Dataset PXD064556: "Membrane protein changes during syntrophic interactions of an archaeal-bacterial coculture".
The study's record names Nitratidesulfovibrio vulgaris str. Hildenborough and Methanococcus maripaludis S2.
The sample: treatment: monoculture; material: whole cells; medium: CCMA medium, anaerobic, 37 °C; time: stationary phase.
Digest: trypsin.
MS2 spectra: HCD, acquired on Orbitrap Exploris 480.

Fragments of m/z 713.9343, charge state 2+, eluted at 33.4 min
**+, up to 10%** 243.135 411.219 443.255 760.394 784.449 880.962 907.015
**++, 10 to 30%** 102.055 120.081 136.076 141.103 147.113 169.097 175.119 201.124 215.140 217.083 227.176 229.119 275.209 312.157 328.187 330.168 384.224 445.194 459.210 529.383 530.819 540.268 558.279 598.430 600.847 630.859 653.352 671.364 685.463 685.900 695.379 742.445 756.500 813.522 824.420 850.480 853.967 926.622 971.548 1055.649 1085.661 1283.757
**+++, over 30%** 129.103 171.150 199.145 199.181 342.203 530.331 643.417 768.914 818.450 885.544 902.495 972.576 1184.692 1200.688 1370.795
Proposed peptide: LIDLSEIIPASKK, near certain, 99%
Formula: C65H115N15O20 | Precursor mass error: +6.8 ppm | Bonds covered: 9 of 12 | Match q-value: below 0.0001 | Protein match: Uncharacterized protein (MMP0235, Q6M0N5) | Observed mass: 1425.854 Da
Assigned peaks: immonium E (102.055) | y1-H2O (129.103) | internal-PA-CO (141.103) | y1 (147.113) | internal-PA (169.097) | a2 (199.181) | internal-LS (201.124) | internal-EI-CO (215.140) | internal-SE (217.083) | b2 (227.176) | internal-ID (229.119) | internal-EI (243.135) | y2 (275.209) | internal-LSE-H2O (312.157) | internal-LSE (330.168) | b3 (342.203) | internal-PASK (384.224) | internal-LSEI (443.255) | internal-DLSE (445.194) | y5 (530.331) | y11 2+ (600.847) | y6 (643.417) | b6-H2O (653.352) | b6 (671.364) | y7 (756.500) | b7 (784.449) | y8 (885.544) | y9 (972.576) | y10 (1085.661) | y11 (1200.688)